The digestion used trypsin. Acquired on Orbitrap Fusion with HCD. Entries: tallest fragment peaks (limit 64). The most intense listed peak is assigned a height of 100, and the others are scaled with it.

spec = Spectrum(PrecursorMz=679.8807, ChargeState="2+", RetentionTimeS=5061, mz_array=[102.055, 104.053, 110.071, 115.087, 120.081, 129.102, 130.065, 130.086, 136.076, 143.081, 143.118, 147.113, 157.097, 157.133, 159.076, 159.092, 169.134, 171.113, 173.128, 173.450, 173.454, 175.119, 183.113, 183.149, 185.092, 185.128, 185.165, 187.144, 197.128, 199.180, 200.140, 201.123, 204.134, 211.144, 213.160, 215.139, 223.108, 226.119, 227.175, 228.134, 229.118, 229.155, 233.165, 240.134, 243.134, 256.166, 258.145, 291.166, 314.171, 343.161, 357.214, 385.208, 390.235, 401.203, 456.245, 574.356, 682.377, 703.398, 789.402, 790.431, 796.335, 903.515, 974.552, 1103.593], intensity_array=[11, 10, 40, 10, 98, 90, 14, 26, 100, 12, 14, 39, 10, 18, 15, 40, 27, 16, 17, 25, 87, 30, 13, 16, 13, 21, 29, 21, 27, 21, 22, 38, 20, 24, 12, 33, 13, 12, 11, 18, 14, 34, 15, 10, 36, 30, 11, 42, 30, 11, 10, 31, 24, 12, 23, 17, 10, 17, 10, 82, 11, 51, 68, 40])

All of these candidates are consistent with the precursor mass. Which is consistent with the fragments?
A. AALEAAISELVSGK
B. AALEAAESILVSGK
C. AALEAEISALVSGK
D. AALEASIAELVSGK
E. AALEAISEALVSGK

Option: E; peptide: AALEAISEALVSGK. The b and y ions that match come to 11 for A, 11 for B, 12 for C, 12 for D and 14 for E.

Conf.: 99%
Matched peaks: 147.113 (y1) | 204.134 (y2) | 291.166 (y3) | 390.235 (y4) | 574.356 (y6) | 703.398 (y7) | 790.431 (y8) | 903.515 (y9) | 974.552 (y10) | 1103.593 (y11) | 143.081 (b2) | 256.166 (b3) | 385.208 (b4) | 456.245 (b5) | 129.102 (y1-H2O) | 130.086 (y1-NH3) | 115.087 (a2) | 357.214 (a4) | 314.171 (int ALE) | 401.203 (int EAIS) | 102.055 (imm(E))